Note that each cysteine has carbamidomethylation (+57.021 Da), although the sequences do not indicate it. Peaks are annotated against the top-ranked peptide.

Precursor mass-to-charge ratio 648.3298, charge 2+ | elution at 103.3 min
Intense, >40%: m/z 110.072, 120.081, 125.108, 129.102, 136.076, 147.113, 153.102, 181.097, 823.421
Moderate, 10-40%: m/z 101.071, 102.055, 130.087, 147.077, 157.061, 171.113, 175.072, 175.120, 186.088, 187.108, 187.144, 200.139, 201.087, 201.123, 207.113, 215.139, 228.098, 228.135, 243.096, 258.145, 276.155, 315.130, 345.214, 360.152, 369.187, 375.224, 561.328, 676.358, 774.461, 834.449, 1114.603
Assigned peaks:
147.113 → y1+ +K
276.155 → y2+ +E
375.224 → y3+ +V
561.328 → y5+ +SV
676.358 → y6+ +D
823.421 → y7+ +F
175.072 → b2+ +SS
360.152 → b4+ +AN
129.102 → y1-H2O+
130.087 → y1-NH3+
258.145 → y2-H2O+
157.061 → b2-H2O+
228.098 → b3-H2O+
147.077 → a2+
102.055 → immonium E
120.081 → immonium F
First choice: SSANIFDSVVEK
Certainty: very high, 99%
Modifications: none; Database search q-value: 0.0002; Protein: Integrin alpha ina-1 (ina-1, Q03600); Position in protein: 224-235; Protein's organism: Caenorhabditis elegans; Neutral mass: 1294.645 Da; Order not shown by the fragments: A3-N4, S8-V9

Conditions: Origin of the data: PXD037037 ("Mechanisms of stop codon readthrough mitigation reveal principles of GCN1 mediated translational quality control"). Species in the dataset: Caenorhabditis elegans and Homo sapiens. Digest: trypsin. The instrument was Q Exactive HF, and the fragmentation method was HCD.